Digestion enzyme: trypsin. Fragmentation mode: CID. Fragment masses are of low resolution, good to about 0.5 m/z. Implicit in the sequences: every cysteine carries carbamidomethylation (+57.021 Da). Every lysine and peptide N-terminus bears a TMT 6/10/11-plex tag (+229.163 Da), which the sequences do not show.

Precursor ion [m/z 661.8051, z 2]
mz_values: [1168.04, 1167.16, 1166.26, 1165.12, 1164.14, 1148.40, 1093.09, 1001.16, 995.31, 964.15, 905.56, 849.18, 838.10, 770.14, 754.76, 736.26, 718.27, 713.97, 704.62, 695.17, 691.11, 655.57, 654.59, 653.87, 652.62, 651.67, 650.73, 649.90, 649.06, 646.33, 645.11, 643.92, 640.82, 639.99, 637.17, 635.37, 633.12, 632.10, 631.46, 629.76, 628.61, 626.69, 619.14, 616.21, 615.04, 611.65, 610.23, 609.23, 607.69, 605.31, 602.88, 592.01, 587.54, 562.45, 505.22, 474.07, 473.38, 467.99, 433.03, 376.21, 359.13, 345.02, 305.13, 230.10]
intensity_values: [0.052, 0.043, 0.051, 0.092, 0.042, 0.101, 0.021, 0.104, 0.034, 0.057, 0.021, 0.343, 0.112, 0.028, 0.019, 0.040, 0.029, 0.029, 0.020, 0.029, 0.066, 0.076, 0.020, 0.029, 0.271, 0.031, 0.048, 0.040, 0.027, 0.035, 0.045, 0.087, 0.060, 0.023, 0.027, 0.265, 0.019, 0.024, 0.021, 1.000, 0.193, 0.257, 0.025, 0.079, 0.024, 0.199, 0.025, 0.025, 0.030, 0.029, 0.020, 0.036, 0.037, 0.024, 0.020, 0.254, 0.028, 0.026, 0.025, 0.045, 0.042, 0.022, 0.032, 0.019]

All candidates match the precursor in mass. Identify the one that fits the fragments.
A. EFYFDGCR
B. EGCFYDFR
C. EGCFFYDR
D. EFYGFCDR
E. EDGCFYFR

Option E. Per candidate, the matched b and y ions number 4 for A, 4 for B, 3 for C, 4 for D and 9 for E.

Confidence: almost certain
Marked peaks: 632.10 is y4 | 849.18 is y6 | 964.15 is y7 | 359.13 is b1 | 474.07 is b2 | 691.11 is b4 | 838.10 is b5 | 1001.16 is b6 | 1148.40 is b7 | 467.99 is y3-NH3 | 615.04 is y4-NH3 | 652.62 is precursor-H2O²⁺